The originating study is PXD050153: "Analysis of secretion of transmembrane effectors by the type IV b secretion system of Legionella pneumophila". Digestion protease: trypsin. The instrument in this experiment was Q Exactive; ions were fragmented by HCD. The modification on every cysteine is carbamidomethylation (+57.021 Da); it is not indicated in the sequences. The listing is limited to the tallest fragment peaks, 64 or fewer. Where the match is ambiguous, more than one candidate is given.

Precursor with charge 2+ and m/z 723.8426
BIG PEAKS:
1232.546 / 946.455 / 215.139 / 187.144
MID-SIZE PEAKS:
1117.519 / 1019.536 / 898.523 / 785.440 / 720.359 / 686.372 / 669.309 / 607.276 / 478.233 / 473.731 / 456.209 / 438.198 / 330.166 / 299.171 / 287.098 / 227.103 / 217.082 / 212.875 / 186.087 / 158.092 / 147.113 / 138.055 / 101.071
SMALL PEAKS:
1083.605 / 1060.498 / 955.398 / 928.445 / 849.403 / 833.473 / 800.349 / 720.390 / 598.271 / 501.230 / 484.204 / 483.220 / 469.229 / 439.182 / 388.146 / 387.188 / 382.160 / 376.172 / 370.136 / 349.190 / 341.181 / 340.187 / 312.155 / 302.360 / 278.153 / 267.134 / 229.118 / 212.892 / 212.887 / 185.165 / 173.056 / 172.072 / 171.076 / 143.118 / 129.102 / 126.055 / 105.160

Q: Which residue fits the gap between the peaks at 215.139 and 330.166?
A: Measured gap 115.027 versus residue mass 115.027: a match to aspartate (D).

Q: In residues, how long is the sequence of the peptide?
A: 13 residues long.

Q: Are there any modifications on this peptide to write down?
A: None.

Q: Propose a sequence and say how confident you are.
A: TLDGNPELEEAMK
Chance of being right: 99%

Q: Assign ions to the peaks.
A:
129.102,y1-H2O
147.113,y1
172.072,int. GN
173.056,int. DG
187.144,a2
215.139,b2
227.103,int. PE
229.118,int. LD
278.153,y2
287.098,int. DGN
312.155,b3-H2O
330.166,b3
340.187,int. PEL
349.190,y3
387.188,b4
469.229,int. PELE
473.731,y8++
478.233,y4
483.220,b5-H2O
484.204,b5-NH3
501.230,b5
598.271,int. PELEE
607.276,y5
669.309,int. PELEEA
720.359,y6
849.403,y7
928.445,y8-H2O
946.455,y8
1060.498,y9
1117.519,y10
1232.546,y11

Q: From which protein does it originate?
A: Type 4 adapter protein IcmW (icmW, Q5ZS31), residues 35 to 47.